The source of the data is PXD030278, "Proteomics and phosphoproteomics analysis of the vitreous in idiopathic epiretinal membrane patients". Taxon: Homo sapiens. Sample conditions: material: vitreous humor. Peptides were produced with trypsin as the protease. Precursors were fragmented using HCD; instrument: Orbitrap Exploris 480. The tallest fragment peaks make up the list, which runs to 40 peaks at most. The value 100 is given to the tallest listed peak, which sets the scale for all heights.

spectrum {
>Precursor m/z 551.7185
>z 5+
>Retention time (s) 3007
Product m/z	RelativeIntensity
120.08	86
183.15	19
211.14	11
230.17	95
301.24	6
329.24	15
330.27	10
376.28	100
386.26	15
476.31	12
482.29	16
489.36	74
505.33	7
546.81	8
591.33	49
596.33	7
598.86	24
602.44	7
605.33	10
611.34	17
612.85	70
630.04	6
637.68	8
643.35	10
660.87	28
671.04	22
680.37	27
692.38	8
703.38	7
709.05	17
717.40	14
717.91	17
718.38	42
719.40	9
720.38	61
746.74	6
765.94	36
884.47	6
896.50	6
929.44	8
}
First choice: none found
Measured neutral mass: 2753.556 Da